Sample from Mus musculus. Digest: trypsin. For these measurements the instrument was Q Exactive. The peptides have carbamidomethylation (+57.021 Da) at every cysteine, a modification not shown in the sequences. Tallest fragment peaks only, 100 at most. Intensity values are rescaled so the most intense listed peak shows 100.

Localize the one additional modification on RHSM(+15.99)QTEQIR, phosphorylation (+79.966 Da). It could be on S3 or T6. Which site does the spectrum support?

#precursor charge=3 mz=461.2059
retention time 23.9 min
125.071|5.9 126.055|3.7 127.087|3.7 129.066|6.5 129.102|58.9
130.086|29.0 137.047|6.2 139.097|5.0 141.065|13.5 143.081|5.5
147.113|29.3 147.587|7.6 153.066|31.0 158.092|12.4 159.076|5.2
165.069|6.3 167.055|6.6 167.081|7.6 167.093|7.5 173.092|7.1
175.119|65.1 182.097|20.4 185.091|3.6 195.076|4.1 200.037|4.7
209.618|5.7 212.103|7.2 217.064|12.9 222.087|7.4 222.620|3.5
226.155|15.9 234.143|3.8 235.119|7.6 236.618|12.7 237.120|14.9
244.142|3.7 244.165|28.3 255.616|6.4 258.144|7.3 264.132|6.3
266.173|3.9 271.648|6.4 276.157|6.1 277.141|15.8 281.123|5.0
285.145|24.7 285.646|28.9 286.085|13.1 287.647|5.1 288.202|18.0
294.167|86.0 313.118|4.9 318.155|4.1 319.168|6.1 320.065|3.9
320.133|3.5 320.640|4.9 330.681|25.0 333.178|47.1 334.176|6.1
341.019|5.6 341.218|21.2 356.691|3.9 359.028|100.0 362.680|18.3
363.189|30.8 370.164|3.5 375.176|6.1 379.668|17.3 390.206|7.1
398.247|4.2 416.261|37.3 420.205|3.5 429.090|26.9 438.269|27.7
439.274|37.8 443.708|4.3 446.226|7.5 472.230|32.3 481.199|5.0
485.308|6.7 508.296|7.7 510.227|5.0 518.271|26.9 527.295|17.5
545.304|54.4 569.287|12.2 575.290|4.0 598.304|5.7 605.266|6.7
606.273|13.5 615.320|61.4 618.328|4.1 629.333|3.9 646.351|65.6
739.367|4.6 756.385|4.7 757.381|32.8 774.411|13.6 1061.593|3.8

Position of the modification: S3. Written out: RHS(+79.97)M(+15.99)QTEQIR. S3 accounts for y5 at 646.351 and y6 at 774.411, which T6 cannot do.

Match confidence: 99%
What each peak is: 175.119 [y1]; 288.202 [y2]; 416.261 [y3]; 545.304 [y4]; 646.351 [y5]; 774.411 [y6]; 294.167 [b2]; 147.587 [b2^2]; 158.092 [y1-NH3]; 527.295 [y4-H2O]; 757.381 [y6-NH3]; 276.157 [b2-H2O]; 277.141 [b2-NH3]; 363.189 [b3-H3PO4]; 182.097 [b3-H3PO4^2]; 510.227 [b4-H3PO4]; 255.616 [b4-H3PO4^2]; 266.173 [a2]